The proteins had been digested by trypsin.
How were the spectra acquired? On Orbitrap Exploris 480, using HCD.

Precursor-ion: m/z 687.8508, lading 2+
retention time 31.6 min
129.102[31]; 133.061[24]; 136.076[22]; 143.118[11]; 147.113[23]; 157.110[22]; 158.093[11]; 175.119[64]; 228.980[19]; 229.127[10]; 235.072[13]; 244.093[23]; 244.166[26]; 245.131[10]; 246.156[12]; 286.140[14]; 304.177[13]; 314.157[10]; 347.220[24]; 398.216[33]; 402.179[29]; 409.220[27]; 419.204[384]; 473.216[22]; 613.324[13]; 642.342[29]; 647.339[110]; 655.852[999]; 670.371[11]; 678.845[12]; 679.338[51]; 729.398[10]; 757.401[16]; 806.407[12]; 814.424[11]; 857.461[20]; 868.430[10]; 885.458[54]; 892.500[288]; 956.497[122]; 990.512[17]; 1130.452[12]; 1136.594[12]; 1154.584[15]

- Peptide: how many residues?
  It contains 12 residues.

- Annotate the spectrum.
  y_1: 175.119
y_2: 246.156
y_9: 956.497
b_2: 304.177
b_3: 419.204
b_6: 757.401
b_7: 814.424
b_8: 885.458
y_1-H2O: 157.110
y_1-NH3: 158.093
y_2-NH3: 229.127
y_4-NH3: 473.216
y_9-CH4SO: 892.500
b_3-NH3: 402.179
b_8-NH3: 868.430
a_8: 857.461
p-CH4SO^2: 655.852
p-H2O^2: 678.845
p-NH3^2: 679.338

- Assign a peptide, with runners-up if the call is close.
  - RFDPLQGAPM[+15.9949]AR 0.99

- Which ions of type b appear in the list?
  b2, b3, b6, b7 and b8.

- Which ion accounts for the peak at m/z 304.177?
  Peak at m/z 304.177, assigned b_2: the first 2 residues (RF), charge 1+.

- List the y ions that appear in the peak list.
  y1, y2 and y9.

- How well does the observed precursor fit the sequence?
  The theoretical m/z is 687.8510, which gives an error of -0.3 ppm.